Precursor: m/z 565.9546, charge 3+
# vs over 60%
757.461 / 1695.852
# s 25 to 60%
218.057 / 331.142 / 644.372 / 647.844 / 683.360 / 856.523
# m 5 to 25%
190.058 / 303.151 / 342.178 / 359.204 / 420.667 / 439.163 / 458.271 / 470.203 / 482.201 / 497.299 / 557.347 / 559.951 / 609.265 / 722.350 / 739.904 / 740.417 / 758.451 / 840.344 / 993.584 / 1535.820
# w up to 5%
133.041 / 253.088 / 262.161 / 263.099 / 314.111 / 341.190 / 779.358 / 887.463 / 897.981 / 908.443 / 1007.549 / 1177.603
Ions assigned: {"359.204": "y3 +PSR", "458.271": "y4 +V", "557.347": "y5 +V", "644.372": "y6 +S", "757.461": "y7 +L", "856.523": "y8 +V", "993.584": "y9 +H", "497.299": "y9++", "647.844": "y12++ +GED", "683.360": "y13++ +A", "739.904": "y14++ +L", "1535.820": "y15 +G", "218.057": "b2 +C[Carbamidomethyl]G", "331.142": "b3 +L", "840.344": "b8", "420.667": "b8++", "470.203": "b9++ +V", "341.190": "y3-H2O", "342.178": "y3-NH3", "740.417": "y7-NH3", "133.041": "a1", "303.151": "a3", "559.951": "p-H2O+++", "1695.852": "p"}
Match: C[Carbamidomethyl]GLAGEDHVLSVVPSR (99%)
Chemical formula: C71H118N22O24S | Theoretical neutral mass: 1694.8410 Da | Share of listed intensity explained: 85% | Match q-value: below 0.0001 | Measured neutral mass: 1694.842 Da | Residues the ladder does not order: G5-D7, P14-R16

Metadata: Source organism: Sus scrofa domesticus. The sample: material: spermatozoa. Protease for the digest: trypsin. Tandem mass spectra were obtained on TripleTOF 5600.